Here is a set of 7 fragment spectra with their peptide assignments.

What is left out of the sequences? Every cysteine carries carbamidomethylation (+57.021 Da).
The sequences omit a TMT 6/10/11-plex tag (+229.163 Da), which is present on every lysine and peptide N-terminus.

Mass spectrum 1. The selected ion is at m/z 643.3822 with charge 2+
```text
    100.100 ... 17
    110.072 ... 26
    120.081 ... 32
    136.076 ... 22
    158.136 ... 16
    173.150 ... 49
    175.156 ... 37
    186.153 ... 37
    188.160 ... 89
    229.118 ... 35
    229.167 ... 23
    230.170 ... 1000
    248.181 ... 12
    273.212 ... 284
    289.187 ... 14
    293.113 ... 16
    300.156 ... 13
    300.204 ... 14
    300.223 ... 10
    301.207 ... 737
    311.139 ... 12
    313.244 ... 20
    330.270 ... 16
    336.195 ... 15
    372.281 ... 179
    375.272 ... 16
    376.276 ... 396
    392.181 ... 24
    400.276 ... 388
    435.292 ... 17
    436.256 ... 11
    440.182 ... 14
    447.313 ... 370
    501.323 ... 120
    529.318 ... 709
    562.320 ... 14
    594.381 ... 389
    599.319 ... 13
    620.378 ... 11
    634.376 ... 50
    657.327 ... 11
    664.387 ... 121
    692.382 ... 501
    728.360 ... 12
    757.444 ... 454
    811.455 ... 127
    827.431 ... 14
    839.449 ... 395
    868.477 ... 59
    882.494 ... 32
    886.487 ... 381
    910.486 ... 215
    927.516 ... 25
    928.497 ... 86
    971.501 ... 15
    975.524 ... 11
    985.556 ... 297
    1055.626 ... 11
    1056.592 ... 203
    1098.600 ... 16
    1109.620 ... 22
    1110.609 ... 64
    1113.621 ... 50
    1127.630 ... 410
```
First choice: AVEYFAK
Assignment confidence: 0.99
Peaks accounted for: 230.170 is whole tag, 301.207 is b1, 529.318 is b3, 692.382 is b4, 757.444 is y4, 376.276 is y1, 839.449 is b5, 594.381 is y3, 400.276 is b2, 886.487 is y5, 447.313 is y2, 985.556 is y6, 273.212 is a1, 910.486 is b6, 372.281 is a2, 811.455 is a5, 664.387 is a4, 501.323 is a3, 868.477 is y5-H2O, 634.376 is prec-H2O++, 229.118 is int(VE), 882.494 is a6, 120.081 is immonium F, 392.181 is int(VEY), 136.076 is immonium Y, 293.113 is int(EY), 440.182 is int(EYF), 311.139 is int(YF)

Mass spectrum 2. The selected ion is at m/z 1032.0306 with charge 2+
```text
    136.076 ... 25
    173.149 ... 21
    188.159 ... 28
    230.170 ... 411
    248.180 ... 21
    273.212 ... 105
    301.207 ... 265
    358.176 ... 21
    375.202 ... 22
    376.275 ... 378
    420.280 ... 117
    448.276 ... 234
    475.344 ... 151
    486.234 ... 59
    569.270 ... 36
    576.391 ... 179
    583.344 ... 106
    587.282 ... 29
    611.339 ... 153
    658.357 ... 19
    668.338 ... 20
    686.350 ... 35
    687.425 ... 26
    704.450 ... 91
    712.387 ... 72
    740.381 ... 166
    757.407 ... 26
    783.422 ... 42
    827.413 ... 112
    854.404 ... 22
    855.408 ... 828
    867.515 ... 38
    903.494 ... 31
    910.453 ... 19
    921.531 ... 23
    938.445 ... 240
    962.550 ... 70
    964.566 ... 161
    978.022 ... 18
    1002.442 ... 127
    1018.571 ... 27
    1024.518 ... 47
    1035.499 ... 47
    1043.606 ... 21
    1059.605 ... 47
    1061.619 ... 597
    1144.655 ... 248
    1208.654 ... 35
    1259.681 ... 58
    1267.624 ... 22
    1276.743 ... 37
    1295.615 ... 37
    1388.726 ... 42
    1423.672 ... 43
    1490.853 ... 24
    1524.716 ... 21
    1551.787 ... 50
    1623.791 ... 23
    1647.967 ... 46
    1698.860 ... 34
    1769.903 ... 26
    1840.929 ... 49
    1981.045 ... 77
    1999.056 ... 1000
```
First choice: AFYEDM[Oxidation]PPYQTVK
Assignment confidence: 0.99
Peaks accounted for: 855.408 is b5, 1061.619 is y7, 230.170 is whole tag, 376.275 is y1, 301.207 is b1, 1144.655 is y8-CH4SO, 938.445 is b6-CH4SO, 448.276 is b2, 576.391 is y3, 740.381 is b4, 964.566 is y6, 611.339 is b3, 475.344 is y2, 1002.442 is b6, 420.280 is a2, 827.413 is a5, 583.344 is a3, 273.212 is a1, 704.450 is y4, 712.387 is a4, 486.234 is int(PPYQ), 1259.681 is y9-CH4SO, 1551.787 is y11-CH4SO, 1035.499 is b7-CH4SO, 1423.672 is b10-CH4SO, 1388.726 is y10-CH4SO, 867.515 is y5, 1295.615 is b9-CH4SO, 1208.654 is y8, 686.350 is int(PPYQTV), 1698.860 is y12-CH4SO, 587.282 is int(PPYQT), 687.425 is y4-NH3, 136.076 is immonium Y, 1623.791 is b12-CH4SO, 358.176 is int(PPY), 1043.606 is y7-H2O, 1524.716 is b11-CH4SO

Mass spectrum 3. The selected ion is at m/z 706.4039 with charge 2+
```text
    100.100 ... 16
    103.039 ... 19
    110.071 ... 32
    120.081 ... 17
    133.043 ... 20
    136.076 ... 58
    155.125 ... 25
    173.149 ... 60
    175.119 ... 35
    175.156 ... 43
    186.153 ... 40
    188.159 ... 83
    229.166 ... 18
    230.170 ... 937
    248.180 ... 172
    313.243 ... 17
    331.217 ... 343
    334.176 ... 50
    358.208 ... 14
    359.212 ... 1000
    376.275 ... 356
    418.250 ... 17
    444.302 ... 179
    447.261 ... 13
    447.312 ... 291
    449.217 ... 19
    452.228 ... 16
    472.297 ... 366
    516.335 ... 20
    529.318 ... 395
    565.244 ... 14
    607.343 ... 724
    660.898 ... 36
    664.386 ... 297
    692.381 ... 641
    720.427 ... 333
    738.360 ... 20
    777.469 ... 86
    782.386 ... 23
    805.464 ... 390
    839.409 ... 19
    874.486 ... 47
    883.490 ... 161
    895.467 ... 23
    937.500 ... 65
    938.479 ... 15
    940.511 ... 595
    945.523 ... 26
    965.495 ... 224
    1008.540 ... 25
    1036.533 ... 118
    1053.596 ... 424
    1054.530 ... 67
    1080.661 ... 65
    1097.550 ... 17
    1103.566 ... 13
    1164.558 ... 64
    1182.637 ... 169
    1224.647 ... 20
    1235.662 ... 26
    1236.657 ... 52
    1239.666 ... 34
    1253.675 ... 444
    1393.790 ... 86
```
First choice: EIGYICAK
Assignment confidence: 0.99
Peaks accounted for: 359.212 is b1, 230.170 is whole tag, 607.343 is y3, 692.381 is b4, 940.511 is y6, 1053.596 is y7, 529.318 is b3, 805.464 is b5, 472.297 is b2, 376.275 is y1, 331.217 is a1, 720.427 is y4, 664.386 is a4, 447.312 is y2, 965.495 is b6, 444.302 is a2, 883.490 is y5, 1036.533 is b7, 777.469 is a5, 937.500 is a6, 136.076 is immonium Y, 334.176 is int(IGY), 1008.540 is a7, 133.043 is immonium C(cam), 447.261 is int(IGYI)

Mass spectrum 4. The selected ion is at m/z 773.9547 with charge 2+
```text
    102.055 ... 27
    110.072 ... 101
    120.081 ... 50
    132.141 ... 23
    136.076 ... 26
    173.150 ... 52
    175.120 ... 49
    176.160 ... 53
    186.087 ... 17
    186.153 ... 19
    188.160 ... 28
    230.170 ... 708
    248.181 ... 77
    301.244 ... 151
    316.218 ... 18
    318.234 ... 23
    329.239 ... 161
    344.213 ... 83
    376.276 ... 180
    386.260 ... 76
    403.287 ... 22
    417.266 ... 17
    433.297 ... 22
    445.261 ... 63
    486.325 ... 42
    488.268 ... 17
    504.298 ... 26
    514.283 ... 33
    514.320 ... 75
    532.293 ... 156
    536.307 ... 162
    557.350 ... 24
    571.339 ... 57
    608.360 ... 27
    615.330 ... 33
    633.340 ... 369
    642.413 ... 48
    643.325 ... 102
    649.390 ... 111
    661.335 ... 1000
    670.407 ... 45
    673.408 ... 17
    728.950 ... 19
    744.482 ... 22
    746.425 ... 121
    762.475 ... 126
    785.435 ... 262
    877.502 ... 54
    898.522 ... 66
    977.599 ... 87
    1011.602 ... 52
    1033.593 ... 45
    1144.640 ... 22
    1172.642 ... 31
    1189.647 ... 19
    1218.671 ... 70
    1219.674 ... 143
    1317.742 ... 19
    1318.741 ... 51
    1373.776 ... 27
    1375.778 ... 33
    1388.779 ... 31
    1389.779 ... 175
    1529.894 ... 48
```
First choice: VGQGVDILCK
Assignment confidence: 0.99
Peaks accounted for: 230.170 is whole tag, 785.435 is b6, 376.276 is y1, 536.307 is y2, 329.239 is b1, 301.244 is a1, 762.475 is y4, 649.390 is y3, 386.260 is b2, 514.320 is b3, 1218.671 is y9, 898.522 is b7, 571.339 is b4, 877.502 is y5, 1011.602 is b8, 642.413 is a5, 670.407 is b5, 1033.593 is y7, 486.325 is a3

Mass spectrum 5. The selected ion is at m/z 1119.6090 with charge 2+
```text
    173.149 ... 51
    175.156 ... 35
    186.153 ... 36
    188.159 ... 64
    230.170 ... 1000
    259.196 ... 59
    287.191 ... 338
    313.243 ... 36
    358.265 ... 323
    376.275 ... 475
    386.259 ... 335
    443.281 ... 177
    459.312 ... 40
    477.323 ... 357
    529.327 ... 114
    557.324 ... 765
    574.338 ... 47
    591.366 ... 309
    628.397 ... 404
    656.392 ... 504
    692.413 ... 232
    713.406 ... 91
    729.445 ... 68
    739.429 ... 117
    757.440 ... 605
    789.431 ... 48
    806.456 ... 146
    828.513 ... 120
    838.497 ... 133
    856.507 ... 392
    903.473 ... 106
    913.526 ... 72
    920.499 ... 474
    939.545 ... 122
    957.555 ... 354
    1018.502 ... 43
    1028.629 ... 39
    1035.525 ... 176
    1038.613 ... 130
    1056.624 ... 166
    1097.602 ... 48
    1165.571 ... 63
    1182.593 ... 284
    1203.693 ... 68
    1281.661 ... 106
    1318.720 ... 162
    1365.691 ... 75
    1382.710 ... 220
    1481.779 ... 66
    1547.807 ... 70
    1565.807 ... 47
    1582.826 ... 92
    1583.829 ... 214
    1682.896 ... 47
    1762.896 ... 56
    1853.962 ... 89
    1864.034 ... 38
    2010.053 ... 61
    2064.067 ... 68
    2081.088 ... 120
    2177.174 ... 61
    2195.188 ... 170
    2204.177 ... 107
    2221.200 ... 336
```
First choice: GVGNVTVTVFDNNTNTK
Assignment confidence: 0.99
Peaks accounted for: 230.170 is whole tag, 557.324 is b4, 757.440 is b6, 656.392 is b5, 376.275 is y1, 920.499 is y6, 628.397 is a5, 856.507 is b7, 477.323 is y2, 957.555 is b8, 287.191 is b1, 386.259 is b2, 358.265 is a2, 591.366 is y3, 1182.593 is y8, 692.413 is y4, 1382.710 is y10, 443.281 is b3, 1035.525 is y7, 1056.624 is b9, 1318.720 is b11, 806.456 is y5, 838.497 is b7-H2O, 1038.613 is b9-H2O, 939.545 is b8-H2O, 828.513 is a7, 739.429 is b6-H2O, 529.327 is a4, 1281.661 is y9, 903.473 is y6-NH3, 1582.826 is y12, 1365.691 is y10-NH3, 1203.693 is b10, 729.445 is a6, 1481.779 is y11, 1165.571 is y8-NH3, 259.196 is a1, 789.431 is y5-NH3, 574.338 is y3-NH3, 1565.807 is y12-NH3, 1018.502 is y7-NH3, 459.312 is y2-H2O, 1028.629 is a9

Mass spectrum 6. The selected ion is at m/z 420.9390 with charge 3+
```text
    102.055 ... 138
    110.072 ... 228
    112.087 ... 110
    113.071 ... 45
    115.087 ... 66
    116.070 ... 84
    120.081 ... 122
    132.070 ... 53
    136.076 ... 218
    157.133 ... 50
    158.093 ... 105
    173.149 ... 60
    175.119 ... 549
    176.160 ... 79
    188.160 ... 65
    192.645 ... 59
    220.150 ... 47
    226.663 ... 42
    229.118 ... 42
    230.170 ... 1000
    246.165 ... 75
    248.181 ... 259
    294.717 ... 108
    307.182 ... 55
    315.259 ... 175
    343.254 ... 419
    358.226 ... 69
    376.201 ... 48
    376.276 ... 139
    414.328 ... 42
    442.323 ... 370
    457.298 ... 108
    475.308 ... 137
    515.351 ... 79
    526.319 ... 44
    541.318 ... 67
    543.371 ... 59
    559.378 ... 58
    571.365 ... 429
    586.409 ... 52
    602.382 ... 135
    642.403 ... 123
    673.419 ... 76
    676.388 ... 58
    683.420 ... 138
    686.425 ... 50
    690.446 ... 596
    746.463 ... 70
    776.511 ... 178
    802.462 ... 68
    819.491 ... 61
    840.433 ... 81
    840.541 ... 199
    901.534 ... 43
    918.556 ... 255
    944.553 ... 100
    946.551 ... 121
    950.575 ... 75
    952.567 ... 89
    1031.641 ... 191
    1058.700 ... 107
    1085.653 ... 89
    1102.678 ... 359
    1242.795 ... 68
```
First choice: IVEASKR
Assignment confidence: 0.99
Peaks accounted for: 230.170 is whole tag, 690.446 is y4, 175.119 is y1, 571.365 is b3, 343.254 is b1, 442.323 is b2, 918.556 is y6, 315.259 is a1, 102.055 is immonium E, 602.382 is y3-NH3, 642.403 is b4, 112.087 is immonium R-NH3, 158.093 is y1-NH3, 515.351 is y2-NH3, 673.419 is y4-NH3, 802.462 is y5-NH3, 819.491 is y5, 543.371 is a3, 901.534 is y6-NH3, 414.328 is a2

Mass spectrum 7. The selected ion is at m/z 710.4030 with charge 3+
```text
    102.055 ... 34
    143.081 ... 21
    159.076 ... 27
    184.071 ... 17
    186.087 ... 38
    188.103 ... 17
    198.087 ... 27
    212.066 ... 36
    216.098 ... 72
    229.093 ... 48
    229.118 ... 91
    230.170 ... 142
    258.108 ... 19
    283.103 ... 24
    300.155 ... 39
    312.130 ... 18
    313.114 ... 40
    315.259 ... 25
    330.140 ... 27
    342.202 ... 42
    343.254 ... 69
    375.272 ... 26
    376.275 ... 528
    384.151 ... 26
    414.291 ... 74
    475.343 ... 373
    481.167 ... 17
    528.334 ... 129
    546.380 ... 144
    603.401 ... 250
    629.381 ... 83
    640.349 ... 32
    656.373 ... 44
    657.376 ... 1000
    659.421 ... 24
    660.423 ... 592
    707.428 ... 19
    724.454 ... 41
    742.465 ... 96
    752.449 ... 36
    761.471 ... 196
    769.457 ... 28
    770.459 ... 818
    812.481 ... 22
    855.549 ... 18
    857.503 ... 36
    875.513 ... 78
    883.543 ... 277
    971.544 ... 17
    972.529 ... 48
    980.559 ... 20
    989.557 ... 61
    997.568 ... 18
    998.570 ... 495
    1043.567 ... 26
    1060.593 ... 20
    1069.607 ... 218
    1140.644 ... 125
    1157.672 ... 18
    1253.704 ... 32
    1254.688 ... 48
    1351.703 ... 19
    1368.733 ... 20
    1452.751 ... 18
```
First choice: LANEILDAANNTGGAVK
Assignment confidence: 0.99
Peaks accounted for: 657.376 is b4, 770.459 is b5, 660.423 is y5, 376.275 is y1, 998.570 is b7, 475.343 is y2, 883.543 is b6, 603.401 is y4, 1069.607 is b8, 761.471 is y6, 546.380 is y3, 230.170 is whole tag, 528.334 is b3, 1140.644 is b9, 742.465 is a5, 229.118 is int(LD), 629.381 is a4, 875.513 is y7, 414.291 is b2, 216.098 is int(NT), 343.254 is b1, 989.557 is y8, 229.093 is int(NN), 972.529 is y8-NH3, 1254.688 is b10, 342.202 is int(ILD), 300.155 is int(LDA), 186.087 is int(AN), 857.503 is y7-H2O, 752.449 is b5-H2O, 102.055 is immonium E, 640.349 is b4-NH3, 159.076 is int(TG), 198.087 is int(NT-H2O), 330.140 is int(NNT), 1043.567 is y9-NH3, 315.259 is a1, 143.081 is int(AA), 1060.593 is y9, 1368.733 is b11, 980.559 is b7-H2O, 258.108 is int(DAA), 1351.703 is b11-NH3, 1452.751 is b12-NH3, 855.549 is a6, 312.130 is int(NNT-H2O), 971.544 is y8-H2O, 188.103 is int(NT-CO)

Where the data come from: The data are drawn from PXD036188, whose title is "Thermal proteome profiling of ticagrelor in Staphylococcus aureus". Organism(s): Staphylococcus aureus. Proteolysis: trypsin. Spectrometer: Q Exactive.